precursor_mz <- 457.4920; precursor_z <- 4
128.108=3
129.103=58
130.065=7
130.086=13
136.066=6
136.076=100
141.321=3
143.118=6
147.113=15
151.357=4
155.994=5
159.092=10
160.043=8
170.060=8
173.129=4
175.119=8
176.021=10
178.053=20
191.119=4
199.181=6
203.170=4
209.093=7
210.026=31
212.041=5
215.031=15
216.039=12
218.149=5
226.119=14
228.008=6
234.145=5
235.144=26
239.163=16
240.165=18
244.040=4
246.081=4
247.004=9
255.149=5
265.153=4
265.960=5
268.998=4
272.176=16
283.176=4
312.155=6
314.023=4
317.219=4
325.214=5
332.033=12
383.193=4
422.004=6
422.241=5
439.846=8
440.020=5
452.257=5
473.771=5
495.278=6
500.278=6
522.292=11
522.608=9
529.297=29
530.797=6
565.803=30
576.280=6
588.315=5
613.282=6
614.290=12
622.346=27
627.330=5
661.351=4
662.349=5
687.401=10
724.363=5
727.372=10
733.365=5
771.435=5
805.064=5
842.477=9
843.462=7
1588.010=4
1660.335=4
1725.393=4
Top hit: YVDKFNAFANKPDVAK, probability 99%
Theoretical neutral mass: 1825.9363 Da
Precursor mass error: +1.4 ppm
Matched intensity: 36%
Bond coverage: 9 of 15
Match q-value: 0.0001
Observed mass: 1825.939 Da
Fragment matches: {"136.076": "imm(Y)", "129.103": "y_1-H2O", "529.297": "y_5", "235.144": "a_2", "147.113": "y_1", "130.086": "y_1-NH3", "842.477": "y_8", "312.155": "internal PDV", "530.797": "y_10^2+", "495.278": "y_9^2+", "771.435": "y_7", "218.149": "y_2", "265.153": "y_5^2+", "383.193": "internal PDVA", "317.219": "y_3", "661.351": "y_12^2+"}

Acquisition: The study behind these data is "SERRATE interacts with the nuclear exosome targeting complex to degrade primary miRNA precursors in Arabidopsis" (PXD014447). Organism: Arabidopsis thaliana. Cleavage enzyme: trypsin. These spectra were measured on Q Exactive.